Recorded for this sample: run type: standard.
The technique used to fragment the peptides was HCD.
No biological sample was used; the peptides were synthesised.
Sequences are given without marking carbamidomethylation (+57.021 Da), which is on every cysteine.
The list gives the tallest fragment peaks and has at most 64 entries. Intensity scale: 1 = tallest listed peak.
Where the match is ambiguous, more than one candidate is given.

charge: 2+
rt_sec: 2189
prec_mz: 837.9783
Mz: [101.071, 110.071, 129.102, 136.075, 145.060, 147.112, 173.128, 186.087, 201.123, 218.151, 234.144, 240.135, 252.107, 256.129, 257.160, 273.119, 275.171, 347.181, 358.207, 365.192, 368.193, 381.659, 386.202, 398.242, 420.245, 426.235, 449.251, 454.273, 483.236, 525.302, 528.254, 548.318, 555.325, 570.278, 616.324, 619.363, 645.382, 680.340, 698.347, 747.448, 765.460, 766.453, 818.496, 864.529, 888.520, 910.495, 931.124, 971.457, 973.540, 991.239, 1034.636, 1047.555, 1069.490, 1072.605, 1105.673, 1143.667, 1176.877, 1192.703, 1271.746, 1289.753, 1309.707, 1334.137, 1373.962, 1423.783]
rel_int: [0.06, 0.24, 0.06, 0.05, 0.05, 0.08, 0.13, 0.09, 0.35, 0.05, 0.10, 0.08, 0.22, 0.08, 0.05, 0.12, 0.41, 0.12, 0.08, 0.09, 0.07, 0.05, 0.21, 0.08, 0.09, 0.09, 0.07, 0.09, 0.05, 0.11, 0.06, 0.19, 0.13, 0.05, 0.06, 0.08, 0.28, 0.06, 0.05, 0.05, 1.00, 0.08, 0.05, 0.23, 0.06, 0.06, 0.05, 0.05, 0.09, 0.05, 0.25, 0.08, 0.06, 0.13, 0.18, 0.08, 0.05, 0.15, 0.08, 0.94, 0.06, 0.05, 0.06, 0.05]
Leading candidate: LSGQPSAGLVPITHVAK (prob. 99%)
Chemical formula: C75H127N21O22; Monoisotopic mass: 1673.9465 Da; Precursor mass error: -2.6 ppm; Matched intensity: 69%; Observed mass: 1673.942 Da; Order taken from the database: L1-S2, G3-Q4, P11-I12, H14-V15
Explained peaks: imm. Q 101.07, imm. H 110.07, y1-H2O 129.10, internal SG 145.06, y1 147.11, a2 173.13, internal GQ 186.09, b2 201.12, y2 218.15, b3-H2O 240.14, internal PSA 256.13, internal SGQ 273.12, a4 358.21, b4-H2O 368.19, b4 386.20, internal PSAGL 426.24, internal PITH 449.25, y4 454.27, internal PSAGLV 525.30, internal PITHV 548.32, y5 555.33, y13++ 645.38, b8-H2O 680.34, b8 698.35, y7-H2O 747.45, y7 765.46, y8 864.53, b10 910.50, y10 1034.64, y11 1105.67, y12 1192.70, y13-H2O 1271.75, y13 1289.75